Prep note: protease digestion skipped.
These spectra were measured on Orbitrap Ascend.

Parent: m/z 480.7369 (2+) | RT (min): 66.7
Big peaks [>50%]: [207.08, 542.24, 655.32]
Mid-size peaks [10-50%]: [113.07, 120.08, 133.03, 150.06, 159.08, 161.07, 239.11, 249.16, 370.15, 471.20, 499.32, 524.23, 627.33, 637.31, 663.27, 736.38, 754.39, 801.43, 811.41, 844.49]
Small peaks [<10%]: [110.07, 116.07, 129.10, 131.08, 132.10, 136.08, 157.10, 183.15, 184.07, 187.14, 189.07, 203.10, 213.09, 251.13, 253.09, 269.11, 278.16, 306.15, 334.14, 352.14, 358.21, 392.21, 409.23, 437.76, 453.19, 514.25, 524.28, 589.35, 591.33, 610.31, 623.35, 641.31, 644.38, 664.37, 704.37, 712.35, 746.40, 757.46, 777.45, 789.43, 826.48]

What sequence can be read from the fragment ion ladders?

The precursor sits at m/z 480.7369 with charge 2+, so the neutral mass is 959.459 Da.

Reading from the C-terminal end, the y series starts at water plus a proton (19.018):
y1 150.06: +131.04 = M
y2 207.08: +57.02 = G
y3 306.15: +99.07 = V
Beyond the last y ion, up to the whole peptide (MH+): 654.32 = an unassigned stretch

Starting from a proton (1.007), the b series reads from the N-terminus:
b2 239.11: +238.10 = maybe H + T; order not shown
b3 370.15: +131.04 = M
b4 471.20: +101.05 = T
b5 542.24: +71.04 = A
b6 655.32: +113.08 = L/I
b7 754.39: +99.07 = V
b8 811.41: +57.02 = G
Interval from the last b ion to the full peptide (MH+ less H2O): 131.05 = M

Together the steps give <238.10>MTALVGM, with each open stretch written as its mass. Mass does not tell L from I, so L stands for either.

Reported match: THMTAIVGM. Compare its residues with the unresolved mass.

TH accounts for the 238.10 gap (calc. 238.107).
Total: 959.457 Da calculated, 959.459 Da from the precursor.

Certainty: 0.99
Labelled peaks:
m/z 110.07: Imm-H
m/z 129.10: internal VG-CO
m/z 150.06: y1
m/z 157.10: internal VG
m/z 189.07: y2-H2O
m/z 207.08: y2
m/z 239.11: b2
m/z 269.11: internal HM
m/z 306.15: y3
m/z 352.14: b3-H2O
m/z 370.15: b3
m/z 453.19: b4-H2O
m/z 471.20: b4
m/z 514.25: a5
m/z 524.23: b5-H2O
m/z 542.24: b5
m/z 627.33: a6
m/z 637.31: b6-H2O
m/z 655.32: b6
m/z 736.38: b7-H2O
m/z 754.39: b7
m/z 811.41: b8